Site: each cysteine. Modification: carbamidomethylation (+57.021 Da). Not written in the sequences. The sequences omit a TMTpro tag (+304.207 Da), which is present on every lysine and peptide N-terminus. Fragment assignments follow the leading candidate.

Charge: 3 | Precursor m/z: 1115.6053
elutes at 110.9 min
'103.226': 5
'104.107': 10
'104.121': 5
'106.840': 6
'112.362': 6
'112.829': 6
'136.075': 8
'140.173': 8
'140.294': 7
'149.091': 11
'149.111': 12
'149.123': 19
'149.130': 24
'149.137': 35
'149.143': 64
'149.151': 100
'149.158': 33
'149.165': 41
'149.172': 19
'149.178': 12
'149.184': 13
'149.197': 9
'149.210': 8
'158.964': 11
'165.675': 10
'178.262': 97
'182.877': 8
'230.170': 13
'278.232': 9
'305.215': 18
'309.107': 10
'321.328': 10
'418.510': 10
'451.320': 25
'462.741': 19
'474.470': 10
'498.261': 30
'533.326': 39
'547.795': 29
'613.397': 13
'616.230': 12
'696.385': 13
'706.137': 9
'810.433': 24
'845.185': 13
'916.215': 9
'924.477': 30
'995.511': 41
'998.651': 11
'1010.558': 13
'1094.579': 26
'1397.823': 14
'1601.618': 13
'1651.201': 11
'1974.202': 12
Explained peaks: 136.075 [imm Y], 305.215 [cleaved tag], 451.320 [y1], 533.326 [b2], 613.397 [y5(2+)], 696.385 [b3], 810.433 [b4], 924.477 [b5], 995.511 [b6], 998.651 [y3], 1094.579 [b7], 1397.823 [y7]
Peptide: LDYNNAVMYDFLALGDINKDK
Conf.: 0.99
Elemental formula: C133[13C]21H241N29[15N]6O44S
Monoisotopic mass: 3343.7944 Da
Intensity explained: 24%
Bond coverage: 10 of 20
Organism: Mus musculus
Neutral mass: 3343.794 Da

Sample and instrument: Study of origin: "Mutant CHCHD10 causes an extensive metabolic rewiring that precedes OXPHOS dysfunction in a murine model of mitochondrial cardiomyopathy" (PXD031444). Sample organism: Mus musculus. Experimental condition: material: heart. enzyme=trypsin. Acquisition details: instrument Orbitrap Fusion Lumos, fragmentation HCD.